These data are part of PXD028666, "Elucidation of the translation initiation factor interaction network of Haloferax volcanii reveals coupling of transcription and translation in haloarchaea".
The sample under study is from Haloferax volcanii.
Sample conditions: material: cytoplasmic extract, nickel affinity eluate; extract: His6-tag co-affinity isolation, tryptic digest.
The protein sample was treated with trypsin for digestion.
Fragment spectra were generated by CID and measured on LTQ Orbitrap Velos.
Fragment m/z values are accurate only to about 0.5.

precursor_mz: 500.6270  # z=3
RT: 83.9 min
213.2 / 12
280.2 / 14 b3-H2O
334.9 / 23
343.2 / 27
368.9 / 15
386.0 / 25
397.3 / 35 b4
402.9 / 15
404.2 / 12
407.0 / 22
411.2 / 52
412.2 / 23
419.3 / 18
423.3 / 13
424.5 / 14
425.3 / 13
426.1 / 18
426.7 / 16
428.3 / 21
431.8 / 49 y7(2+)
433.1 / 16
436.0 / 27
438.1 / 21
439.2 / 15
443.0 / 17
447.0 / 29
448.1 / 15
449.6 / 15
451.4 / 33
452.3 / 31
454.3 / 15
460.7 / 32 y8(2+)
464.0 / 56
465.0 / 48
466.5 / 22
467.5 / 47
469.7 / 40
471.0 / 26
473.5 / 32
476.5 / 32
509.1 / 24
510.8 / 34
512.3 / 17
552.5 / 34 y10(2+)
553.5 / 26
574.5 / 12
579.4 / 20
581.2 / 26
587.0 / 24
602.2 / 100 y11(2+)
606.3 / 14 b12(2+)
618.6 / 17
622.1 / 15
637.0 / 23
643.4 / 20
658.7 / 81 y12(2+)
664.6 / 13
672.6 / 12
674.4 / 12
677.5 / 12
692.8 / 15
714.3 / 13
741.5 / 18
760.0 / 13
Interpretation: ALLVLAGPPEHLNR
Estimated probability: 95%
Modifications: none
Chemical formula: C68H114N20O18
Calculated mass: 1498.8620 Da
Precursor mass error: -1.9 ppm
Intensity explained: 23%
Cleavages seen: 6 of 13
Protein match: Tubulin-like protein CetZ1 (cetZ1, D4GVD7)
Organism: Haloferax volcanii
Observed mass: 1498.859 Da